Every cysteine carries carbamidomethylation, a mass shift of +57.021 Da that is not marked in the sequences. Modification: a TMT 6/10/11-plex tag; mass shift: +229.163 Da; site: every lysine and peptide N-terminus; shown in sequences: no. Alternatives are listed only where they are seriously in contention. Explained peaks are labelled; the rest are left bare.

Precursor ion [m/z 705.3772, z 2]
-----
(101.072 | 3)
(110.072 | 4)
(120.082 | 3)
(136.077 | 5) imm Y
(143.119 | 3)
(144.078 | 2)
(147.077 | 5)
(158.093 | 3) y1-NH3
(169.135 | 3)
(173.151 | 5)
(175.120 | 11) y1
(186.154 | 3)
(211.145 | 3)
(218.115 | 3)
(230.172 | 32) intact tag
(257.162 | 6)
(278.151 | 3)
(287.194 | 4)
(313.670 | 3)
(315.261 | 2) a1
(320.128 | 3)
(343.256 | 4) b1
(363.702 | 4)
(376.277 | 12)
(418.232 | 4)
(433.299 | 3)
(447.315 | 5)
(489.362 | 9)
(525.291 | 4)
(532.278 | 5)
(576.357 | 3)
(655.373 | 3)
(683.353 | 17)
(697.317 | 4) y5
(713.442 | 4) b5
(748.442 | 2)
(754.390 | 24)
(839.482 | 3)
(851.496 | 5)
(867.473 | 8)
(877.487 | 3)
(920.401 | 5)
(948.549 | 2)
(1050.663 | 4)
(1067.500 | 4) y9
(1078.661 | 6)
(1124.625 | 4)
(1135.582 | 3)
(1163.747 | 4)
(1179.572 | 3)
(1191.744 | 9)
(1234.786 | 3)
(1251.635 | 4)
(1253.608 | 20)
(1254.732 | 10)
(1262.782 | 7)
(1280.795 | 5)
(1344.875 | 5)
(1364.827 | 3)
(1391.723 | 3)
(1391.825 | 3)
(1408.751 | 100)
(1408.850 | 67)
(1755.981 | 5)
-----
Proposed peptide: LGVVDEETYR (0.90)
Formula: C59[13C]4H101N14[15N]O21
Monoisotopic mass: 1408.7401 Da
Precursor mass error: -0.2 ppm
Bonds covered: 3 of 9
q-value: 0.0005
Neutral mass: 1408.740 Da

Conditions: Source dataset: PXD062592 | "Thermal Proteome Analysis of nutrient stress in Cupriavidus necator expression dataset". The sample under study is from Cupriavidus necator H16. Sample details: strain: H16; material: cells. Proteins were digested with trypsin. Instrument | Q Exactive. Multiply charged fragments may be listed at their singly charged m/z, since the data were charge-deconvoluted.